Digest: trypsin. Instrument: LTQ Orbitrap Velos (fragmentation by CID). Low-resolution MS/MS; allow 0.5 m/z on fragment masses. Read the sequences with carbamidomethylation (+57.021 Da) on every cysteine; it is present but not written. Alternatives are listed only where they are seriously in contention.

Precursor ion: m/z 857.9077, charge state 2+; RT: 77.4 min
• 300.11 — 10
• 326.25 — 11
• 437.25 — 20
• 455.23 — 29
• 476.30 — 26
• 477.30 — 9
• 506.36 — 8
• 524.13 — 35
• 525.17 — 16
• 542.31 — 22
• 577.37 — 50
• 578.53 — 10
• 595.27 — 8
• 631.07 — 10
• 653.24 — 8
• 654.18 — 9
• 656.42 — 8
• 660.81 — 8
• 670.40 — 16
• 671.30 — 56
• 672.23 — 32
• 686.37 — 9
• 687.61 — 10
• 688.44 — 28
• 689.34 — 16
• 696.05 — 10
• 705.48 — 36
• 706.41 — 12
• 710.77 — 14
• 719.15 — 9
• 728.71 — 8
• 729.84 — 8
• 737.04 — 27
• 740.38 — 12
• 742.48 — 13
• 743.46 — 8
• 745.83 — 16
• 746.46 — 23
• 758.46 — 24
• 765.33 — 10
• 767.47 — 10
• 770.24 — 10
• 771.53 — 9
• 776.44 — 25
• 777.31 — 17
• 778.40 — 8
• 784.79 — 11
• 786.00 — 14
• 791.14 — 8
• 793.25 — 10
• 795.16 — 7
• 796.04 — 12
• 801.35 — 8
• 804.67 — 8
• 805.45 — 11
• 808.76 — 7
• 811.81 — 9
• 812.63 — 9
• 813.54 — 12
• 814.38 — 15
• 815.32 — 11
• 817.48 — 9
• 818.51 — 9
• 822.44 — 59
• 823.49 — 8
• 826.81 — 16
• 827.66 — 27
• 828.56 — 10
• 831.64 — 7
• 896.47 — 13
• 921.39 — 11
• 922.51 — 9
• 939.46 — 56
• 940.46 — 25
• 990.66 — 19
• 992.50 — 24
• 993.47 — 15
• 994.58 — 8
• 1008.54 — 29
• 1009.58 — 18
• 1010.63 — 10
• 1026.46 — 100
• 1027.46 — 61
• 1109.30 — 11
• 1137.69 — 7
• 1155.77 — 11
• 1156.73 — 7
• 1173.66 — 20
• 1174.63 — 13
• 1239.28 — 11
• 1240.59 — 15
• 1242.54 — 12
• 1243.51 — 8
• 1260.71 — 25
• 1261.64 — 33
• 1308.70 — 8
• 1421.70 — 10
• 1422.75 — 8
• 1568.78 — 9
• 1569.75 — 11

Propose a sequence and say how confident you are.
(pyro)-QITESFSSFQTSLEK
Match probability: 0.99

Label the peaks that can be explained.
- y4, 476.30
- y5, 577.37
- y6, 705.48
- y8, 939.46
- y9, 1026.46
- y10, 1173.66
- y11, 1260.71
- y11++, 631.07
- b3, 326.25
- b4, 455.23
- b5, 542.31
- b6, 689.34
- b7, 776.44
- b14, 1568.78
- y6-NH3, 688.44
- y9-H2O, 1008.54
- b4-H2O, 437.25
- b6-H2O, 671.30
- b7-H2O, 758.46
- b9-H2O, 992.50
- b12-H2O, 1308.70
- b13-H2O, 1421.70
- y4 M+1, 477.30
- y5 M+1, 578.53
- b6-H2O M+1, 672.23
- y6 M+1, 706.41
- y8 M+1, 940.46
- y9 M+1, 1027.46
- y10 M+1, 1174.63
- b13-H2O M+1, 1422.75
- b14 M+1, 1569.75

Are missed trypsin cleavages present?
There are none.

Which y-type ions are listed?
y4, y5, y6, y8, y9, y10 and y11.

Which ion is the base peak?
That's y9 at m/z 1026.46, in other words the last 9 residues (SSFQTSLEK), charge 1+.

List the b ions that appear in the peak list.
b3, b4, b5, b6, b7 and b14.